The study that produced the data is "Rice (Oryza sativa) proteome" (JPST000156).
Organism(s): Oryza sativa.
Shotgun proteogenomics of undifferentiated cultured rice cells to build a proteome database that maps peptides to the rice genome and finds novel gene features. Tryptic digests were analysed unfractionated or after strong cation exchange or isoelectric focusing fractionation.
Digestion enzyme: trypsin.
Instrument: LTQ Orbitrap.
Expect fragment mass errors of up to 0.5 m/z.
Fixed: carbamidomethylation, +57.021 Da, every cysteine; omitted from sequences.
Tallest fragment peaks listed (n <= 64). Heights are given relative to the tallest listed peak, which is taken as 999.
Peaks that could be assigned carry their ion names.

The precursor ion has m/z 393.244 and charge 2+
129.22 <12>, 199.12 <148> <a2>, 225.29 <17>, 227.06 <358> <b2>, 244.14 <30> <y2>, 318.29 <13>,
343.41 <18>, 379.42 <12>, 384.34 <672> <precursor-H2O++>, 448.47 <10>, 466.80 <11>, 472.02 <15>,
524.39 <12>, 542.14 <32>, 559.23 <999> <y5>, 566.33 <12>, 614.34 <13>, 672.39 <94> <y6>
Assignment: LLSEVPK (prob. 99%)
Modifications: none
Chemical formula: C36H64N8O11
Theoretical neutral mass: 784.4695 Da
Bond coverage: 3 of 6
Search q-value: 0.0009
Neutral mass: 784.473 Da
Order not fixed by the main ion series: S3-V5, P6-K7